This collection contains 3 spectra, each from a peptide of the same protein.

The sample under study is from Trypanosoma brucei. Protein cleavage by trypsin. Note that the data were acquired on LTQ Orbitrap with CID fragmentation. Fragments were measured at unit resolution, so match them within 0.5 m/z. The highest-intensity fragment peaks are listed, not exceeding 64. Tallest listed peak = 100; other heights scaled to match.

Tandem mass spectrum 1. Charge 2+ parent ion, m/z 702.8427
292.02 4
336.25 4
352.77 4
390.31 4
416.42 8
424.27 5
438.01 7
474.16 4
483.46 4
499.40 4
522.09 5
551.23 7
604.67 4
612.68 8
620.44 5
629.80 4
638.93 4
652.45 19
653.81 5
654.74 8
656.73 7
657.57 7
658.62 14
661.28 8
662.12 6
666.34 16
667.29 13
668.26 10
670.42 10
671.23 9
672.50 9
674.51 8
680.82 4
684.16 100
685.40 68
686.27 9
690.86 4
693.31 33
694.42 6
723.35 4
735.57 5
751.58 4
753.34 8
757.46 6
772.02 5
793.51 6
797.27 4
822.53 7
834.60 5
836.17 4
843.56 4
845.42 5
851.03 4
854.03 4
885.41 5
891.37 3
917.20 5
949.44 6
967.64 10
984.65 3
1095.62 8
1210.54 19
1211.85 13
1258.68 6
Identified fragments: y4 551.23; y5 +T 652.45; y6 +V 751.58; y7 +A 822.53; y10 +DSA 1095.62; y11 +D 1210.54; y12²⁺ +H 674.51; b8 753.34; b10 +TL 967.64; b12 +YQ 1258.68; b10-H2O 949.44
Peptide candidates:
* GHDDSAAVTLYQK, 99%

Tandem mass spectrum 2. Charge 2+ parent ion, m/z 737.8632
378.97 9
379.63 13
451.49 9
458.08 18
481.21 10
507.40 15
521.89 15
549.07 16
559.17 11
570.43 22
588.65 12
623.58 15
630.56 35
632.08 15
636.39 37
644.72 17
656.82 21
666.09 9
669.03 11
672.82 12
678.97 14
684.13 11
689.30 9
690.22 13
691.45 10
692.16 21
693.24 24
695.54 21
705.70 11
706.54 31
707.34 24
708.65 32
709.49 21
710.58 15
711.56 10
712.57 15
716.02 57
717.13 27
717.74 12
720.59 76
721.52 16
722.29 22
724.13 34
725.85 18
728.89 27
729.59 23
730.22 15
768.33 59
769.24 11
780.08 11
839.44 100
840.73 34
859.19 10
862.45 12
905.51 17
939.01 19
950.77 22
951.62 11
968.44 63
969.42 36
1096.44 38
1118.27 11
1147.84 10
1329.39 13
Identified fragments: y4 570.43; y6 +PT 768.33; y7 +A 839.44; y8 +E 968.44; y9 +K 1096.44; y9²⁺ 549.07; y10²⁺ +Y 630.56; b3 +TNY 378.97; b4 +K 507.40; b5 +E 636.39; b8 +APT 905.51; b6-H2O 689.30; b6-NH3 690.22; precursor-H2O²⁺ 728.89; y6 M+1 769.24; y8 M+1 969.42
Peptide candidates:
* TNYKEAPTPYYK, 99%

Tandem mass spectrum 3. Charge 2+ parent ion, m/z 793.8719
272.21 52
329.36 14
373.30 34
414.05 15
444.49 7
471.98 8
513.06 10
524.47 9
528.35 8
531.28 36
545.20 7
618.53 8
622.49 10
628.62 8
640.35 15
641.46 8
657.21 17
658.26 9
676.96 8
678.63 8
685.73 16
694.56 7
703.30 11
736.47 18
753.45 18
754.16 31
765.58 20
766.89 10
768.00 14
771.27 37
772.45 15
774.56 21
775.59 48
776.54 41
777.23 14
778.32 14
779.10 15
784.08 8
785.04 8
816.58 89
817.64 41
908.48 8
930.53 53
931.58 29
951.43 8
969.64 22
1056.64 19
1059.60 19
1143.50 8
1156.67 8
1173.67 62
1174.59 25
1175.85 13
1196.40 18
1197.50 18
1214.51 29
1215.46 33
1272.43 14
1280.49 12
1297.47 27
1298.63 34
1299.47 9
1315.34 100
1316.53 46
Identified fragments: y2 +PR 272.21; y3 +T 373.30; y4 +A 444.49; y5 +S 531.28; y6 +S 618.53; y8 +PT 816.58; y9 +N 930.53; y10 +E 1059.60; y11 +N 1173.67; y13²⁺ +DV 694.56; y15²⁺ +AA 765.58; b5 414.05; b6 +N 528.35; b7 +E 657.21; b8 +N 771.27; b10 +PT 969.64; b11 +S 1056.64; b12 +S 1143.50; b13 +A 1214.51; y11-NH3 1156.67; b7-NH3 640.35; b8-H2O 753.45; b10-H2O 951.43; b14-NH3 1298.63; precursor-H2O²⁺ 785.04; b7-NH3 M+1 641.46; b7 M+1 658.26; b8 M+1 772.45; y8 M+1 817.64; y9 M+1 931.58; y11 M+1 1174.59; b14-NH3 M+1 1299.47
Peptide candidates:
* GAADVNENPTSSATPR, 99%

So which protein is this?
Flagellar attachment zone protein 1 conserved domain-containing protein (Tb03.27F10.360, Q57WY4).

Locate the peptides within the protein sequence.
GHDDSAAVTLYQK (79-91), TNYKEAPTPYYK (244-255), GAADVNENPTSSATPR (279-294).

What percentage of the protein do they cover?
The coverage comes to 41 of 600 residues, or 7%.